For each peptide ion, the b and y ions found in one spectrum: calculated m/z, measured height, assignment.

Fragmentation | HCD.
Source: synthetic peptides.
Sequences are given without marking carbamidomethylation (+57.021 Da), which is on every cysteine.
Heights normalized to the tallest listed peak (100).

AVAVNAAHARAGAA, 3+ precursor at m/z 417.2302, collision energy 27
161.092 3 y_2
171.113 48 b_2
242.150 4 b_3
327.178 8 y_7^2
362.696 7 y_8^2
398.215 9 y_9^2
445.252 9 y_5
455.236 38 y_10^2
504.770 27 y_11^2
516.289 16 y_6
540.289 100 y_12^2
589.823 5 y_13^2
653.348 28 y_7
724.385 18 y_8
795.422 10 y_9
909.465 14 y_10

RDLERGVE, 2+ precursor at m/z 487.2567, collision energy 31
148.060 67 y_1
272.135 33 b_2
335.685 67 b_5^2
364.196 33 b_6^2
413.730 33 b_7^2
460.251 33 y_4
514.262 67 b_4
702.378 100 y_6
817.405 67 y_7

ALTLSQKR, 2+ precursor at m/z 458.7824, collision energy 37
175.119 57 y_1
185.128 30 b_2
286.176 15 b_3
303.214 5 y_2
316.198 7 y_5^2
366.722 13 y_6^2
431.272 9 y_3
518.305 75 y_4
614.351 5 b_6
631.389 40 y_5
732.436 100 y_6

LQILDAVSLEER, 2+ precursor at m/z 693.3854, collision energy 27
175.119 2 y_1
242.150 100 b_2
304.162 5 y_2
355.234 37 b_3
433.204 4 y_3
468.318 4 b_4
546.288 4 y_4
583.345 3 b_5
633.320 22 y_5
636.843 2 y_11^2
654.382 2 b_6
732.389 13 y_6
753.451 2 b_7
803.426 14 y_7
918.453 32 y_8
1031.537 35 y_9
1144.621 40 y_10

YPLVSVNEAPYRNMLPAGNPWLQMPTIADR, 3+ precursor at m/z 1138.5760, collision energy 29
175.119 32 y_1
261.123 45 b_2
290.146 5 y_2
361.183 12 y_3
374.207 60 b_3
473.276 45 b_4
560.308 12 b_5
575.315 3 y_5
659.376 8 b_6
664.345 57 y_11^2
672.367 70 y_6
721.366 3 y_12^2
752.383 7 b_13^2
773.419 7 b_7
803.408 43 y_7
817.903 15 b_14^2
833.922 55 y_15^2
874.445 30 b_15^2
890.464 7 y_16^2
902.462 10 b_8
931.467 62 y_8
958.490 7 b_17^2
973.499 15 b_9
987.001 2 b_18^2
1044.023 20 b_19^2
1044.551 77 y_9
1091.056 2 y_19^2
1092.549 5 b_20^2
1172.588 3 y_20^2
1185.589 7 b_21^2
1221.115 52 y_21^2
1230.630 18 y_10
1233.615 3 b_11
1242.131 5 b_22^2
1256.633 38 y_22^2
1306.160 5 b_23^2
1321.154 13 y_23^2
1327.683 63 y_11
1378.176 53 y_24^2
1389.716 3 b_12
1427.710 25 y_25^2
1441.726 8 y_12
1471.226 100 y_26^2
1498.747 12 y_13
1503.759 3 b_13
1520.760 37 y_27^2
1569.784 7 y_14
1577.302 20 y_28^2
1625.829 3 y_29^2
1634.800 5 b_14
1666.837 40 y_15
1747.884 28 b_15
1779.921 3 y_16
1972.995 3 b_18